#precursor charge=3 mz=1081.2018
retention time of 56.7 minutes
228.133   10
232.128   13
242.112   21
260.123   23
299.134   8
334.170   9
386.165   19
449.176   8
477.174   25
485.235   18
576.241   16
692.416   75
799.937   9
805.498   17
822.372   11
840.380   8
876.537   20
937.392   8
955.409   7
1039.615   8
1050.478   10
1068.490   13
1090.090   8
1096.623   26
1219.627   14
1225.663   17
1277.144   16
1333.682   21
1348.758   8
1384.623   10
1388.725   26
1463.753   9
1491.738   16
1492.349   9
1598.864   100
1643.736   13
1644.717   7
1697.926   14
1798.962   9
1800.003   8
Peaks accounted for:
  692.42 y6
  805.50 y7 +L
  876.54 y8 +A
  1039.62 y9 +Y
  1096.62 y10 +G
  1225.66 y11 +E
  1388.73 y12 +Y
  1598.86 y14 +PI
  799.94 y14++
  1697.93 y15 +V
  1798.96 y16 +T
  1090.09 y20++
  1219.63 y23++ +SGD
  1277.14 y24++ +D
  1333.68 y25++ +L
  1491.74 y28++ +GC(+57.02)V
  260.12 b2 +(+57.02)-TT
  477.17 b4 +GC(+57.02)
  576.24 b5 +V
  1643.74 b16
  822.37 b16++
  242.11 b2-H2O
  299.13 b3-H2O
  232.13 a2
  449.18 a4
Putative IDs:
1. (+57.02)-TTGC(+57.02)VLDSGDGVSHTVPIYEGYALPHAVIR [0.70]
Measured neutral mass: 3240.584 Da

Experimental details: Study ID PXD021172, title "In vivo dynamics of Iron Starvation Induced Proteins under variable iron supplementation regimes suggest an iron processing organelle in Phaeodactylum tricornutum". Biological source: Phaeodactylum tricornutum. Recorded for this sample: material: cells. The protein sample was treated with trypsin for digestion. Run on Q Exactive Plus.